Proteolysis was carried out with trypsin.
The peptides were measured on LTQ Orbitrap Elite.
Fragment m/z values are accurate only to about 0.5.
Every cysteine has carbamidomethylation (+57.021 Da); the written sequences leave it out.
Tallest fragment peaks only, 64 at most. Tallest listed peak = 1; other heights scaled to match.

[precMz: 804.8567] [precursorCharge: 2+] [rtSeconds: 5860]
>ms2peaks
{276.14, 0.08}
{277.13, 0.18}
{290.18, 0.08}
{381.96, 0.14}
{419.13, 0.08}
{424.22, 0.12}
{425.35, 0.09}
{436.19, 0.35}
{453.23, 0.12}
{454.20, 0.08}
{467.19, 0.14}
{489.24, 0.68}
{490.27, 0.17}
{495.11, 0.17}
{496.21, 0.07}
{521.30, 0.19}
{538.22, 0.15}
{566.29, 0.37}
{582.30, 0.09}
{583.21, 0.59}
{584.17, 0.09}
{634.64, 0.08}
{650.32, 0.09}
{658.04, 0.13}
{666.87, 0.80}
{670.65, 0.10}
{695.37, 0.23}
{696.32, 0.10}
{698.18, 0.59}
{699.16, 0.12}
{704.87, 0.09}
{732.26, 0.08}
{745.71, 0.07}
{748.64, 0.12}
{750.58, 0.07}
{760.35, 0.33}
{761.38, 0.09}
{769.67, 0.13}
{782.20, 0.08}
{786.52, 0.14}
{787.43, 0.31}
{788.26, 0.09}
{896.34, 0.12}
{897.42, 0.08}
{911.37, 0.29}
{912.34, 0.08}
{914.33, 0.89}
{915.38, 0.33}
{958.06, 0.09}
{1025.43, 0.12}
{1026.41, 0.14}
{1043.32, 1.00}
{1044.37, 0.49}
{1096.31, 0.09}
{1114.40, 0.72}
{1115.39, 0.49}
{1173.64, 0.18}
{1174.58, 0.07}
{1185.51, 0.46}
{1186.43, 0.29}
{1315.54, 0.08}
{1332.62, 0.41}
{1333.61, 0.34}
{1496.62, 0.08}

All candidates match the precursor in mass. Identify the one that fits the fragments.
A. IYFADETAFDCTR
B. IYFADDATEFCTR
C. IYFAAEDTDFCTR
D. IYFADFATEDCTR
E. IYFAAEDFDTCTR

Candidate C. The counts of b and y ions that match are 15 for A, 15 for B, 19 for C, 12 for D and 16 for E.

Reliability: very high, 99%
Fragment matches:
1043.32,y8
914.33,y7
666.87,y11^2+
1114.40,y9
698.18,y5
583.21,y4
1044.37,y8 13C
1115.39,y9 13C
1185.51,y10
1332.62,y11
566.29,b5
436.19,y3
915.38,y7 13C
1186.43,y10 13C
911.37,b8
695.37,b6
277.13,b2
495.11,b4
538.22,a5
467.19,a4
1026.41,b9
896.34,y7-18
699.16,y5 13C
424.22,b3
1025.43,y8-18
696.32,b6 13C
584.17,y4 13C
912.34,b8 13C
897.42,y7-18 13C
782.20,y6-17
276.14,y2
419.13,y3-17
496.21,b4 13C